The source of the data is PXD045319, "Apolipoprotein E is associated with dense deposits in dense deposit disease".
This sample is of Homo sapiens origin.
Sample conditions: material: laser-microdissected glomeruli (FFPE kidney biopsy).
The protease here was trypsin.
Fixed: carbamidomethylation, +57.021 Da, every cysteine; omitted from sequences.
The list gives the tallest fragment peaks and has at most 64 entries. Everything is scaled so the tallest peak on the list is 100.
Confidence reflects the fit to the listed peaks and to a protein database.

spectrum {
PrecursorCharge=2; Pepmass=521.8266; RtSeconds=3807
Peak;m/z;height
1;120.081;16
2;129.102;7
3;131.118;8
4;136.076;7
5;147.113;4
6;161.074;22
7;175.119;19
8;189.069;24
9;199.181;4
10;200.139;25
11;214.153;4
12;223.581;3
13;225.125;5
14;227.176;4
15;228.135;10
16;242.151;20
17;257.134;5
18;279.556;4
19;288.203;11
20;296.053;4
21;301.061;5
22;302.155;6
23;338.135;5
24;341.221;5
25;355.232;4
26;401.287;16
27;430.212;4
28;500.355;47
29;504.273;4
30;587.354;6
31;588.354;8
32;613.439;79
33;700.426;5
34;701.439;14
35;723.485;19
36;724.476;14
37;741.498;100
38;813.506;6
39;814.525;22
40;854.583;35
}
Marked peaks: 161.07: a2, 175.12: y1, 189.07: b2, 199.18: internal-IL-28, 214.15: internal-IQ-28, 227.18: internal-IL, 242.15: internal-IQ, 288.20: y2, 302.16: b3, 341.22: internal-QLV, 355.23: internal-IQL, 401.29: y3, 430.21: b4, 500.36: y4, 613.44: y5, 724.48: y6-17, 741.50: y6, 854.58: y7
Peptide candidates:
1. GMIQLVILR, 99%
Calculated monoisotopic mass: 1041.6369 Da | Backbone bonds with an ion: 7 of 8 | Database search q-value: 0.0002 | Protein: Partitioning defective 3 homolog B (PARD3B, Q8TEW8) | Protein positions: 582-590 | Order taken from the database: G1-M2